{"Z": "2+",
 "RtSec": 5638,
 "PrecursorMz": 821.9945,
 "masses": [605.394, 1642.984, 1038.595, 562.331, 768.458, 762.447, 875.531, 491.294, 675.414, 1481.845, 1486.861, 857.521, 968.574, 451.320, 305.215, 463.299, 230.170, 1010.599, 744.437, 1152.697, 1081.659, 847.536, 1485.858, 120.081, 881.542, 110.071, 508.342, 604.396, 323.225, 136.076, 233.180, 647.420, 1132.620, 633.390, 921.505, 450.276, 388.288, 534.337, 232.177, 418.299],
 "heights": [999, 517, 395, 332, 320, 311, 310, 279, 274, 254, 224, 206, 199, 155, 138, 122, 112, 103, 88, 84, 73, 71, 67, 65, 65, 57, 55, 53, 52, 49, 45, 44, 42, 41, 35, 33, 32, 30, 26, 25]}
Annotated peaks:
immonium Y: 136.076
cleaved tag: 305.215
y1: 451.320
a1: 463.299
b1: 491.294
y2: 508.342
a2: 534.337
b2: 562.331
y3: 605.394
a3: 647.420
b3: 675.414
b4-H2O: 744.437
b4: 762.447
y4: 768.458
a5: 847.536
b5-H2O: 857.521
b5: 875.531
y5: 881.542
y6: 968.574
a6: 1010.599
b6: 1038.595
y7: 1081.659
y8: 1152.697
p: 1642.984
Shortlist:
* (+304.21)-WAISLYPGK(+304.21) (99%)
Mods: a TMTpro tag on the N-terminus and a TMTpro tag on K9 | Molecular formula: C67[13C]14H125N13[15N]4O18 | Theoretical neutral mass: 1641.9740 Da | Precursor mass error: +0.3 ppm | Explained intensity: 82% | Bonds covered: 8 of 8 | Source protein: Protein O-linked-mannose beta-1,4-N-acetylglucosaminyltransferase 2 (Pomgnt2, Q5NDF0) | Neutral mass: 1641.974 Da

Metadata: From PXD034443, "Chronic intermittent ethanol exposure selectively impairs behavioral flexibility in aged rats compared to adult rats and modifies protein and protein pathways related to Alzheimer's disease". The sample was taken from Rattus norvegicus. Digestion was done with trypsin. The spectra were recorded on Q Exactive HF.